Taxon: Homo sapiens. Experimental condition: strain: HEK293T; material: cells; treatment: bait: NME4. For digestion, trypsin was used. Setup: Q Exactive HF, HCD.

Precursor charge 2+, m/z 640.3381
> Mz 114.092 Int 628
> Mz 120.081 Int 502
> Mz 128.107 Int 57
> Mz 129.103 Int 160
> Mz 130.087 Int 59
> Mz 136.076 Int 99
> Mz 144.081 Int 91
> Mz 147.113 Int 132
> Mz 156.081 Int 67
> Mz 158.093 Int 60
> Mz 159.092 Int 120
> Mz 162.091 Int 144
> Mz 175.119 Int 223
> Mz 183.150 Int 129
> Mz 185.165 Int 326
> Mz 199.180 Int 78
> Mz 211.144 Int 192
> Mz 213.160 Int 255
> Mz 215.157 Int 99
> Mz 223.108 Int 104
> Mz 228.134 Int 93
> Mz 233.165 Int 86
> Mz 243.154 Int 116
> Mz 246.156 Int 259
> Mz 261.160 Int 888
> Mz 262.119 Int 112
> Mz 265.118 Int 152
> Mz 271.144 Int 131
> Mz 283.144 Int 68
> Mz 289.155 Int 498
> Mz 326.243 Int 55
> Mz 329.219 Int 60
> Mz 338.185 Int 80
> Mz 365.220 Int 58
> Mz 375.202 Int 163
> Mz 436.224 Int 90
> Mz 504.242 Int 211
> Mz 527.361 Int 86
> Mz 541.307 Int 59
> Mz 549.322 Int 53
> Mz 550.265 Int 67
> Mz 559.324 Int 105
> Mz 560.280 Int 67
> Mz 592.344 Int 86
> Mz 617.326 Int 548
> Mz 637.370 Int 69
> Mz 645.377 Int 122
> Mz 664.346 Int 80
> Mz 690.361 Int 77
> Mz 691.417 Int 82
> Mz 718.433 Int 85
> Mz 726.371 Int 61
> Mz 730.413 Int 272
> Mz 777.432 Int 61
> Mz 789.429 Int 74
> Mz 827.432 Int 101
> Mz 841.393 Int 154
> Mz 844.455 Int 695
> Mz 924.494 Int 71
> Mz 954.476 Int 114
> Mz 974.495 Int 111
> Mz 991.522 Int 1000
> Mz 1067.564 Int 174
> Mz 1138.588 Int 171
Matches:
1. (ac)-VFFNILEEAR [85%]
Modifications: acetylation on the N-terminus
Organism: Homo sapiens
Observed mass: 1278.662 Da
Order not shown by the fragments: none
Peaks accounted for: [(175.119, "y1 +R"), (246.156, "y2 +A"), (375.202, "y3 +E"), (504.242, "y4 +E"), (617.326, "y5 +L"), (730.413, "y6 +I"), (844.455, "y7 +N"), (991.522, "y8 +F"), (1138.588, "y9 +F"), (289.155, "b2 +(ac)-VF"), (436.224, "b3 +F"), (550.265, "b4 +N"), (158.093, "y1-NH3"), (827.432, "y7-NH3"), (974.495, "y8-NH3"), (271.144, "b2-H2O"), (114.092, "a1"), (261.160, "a2"), (228.134, "int NI"), (262.119, "int FN"), (120.081, "immonium F")]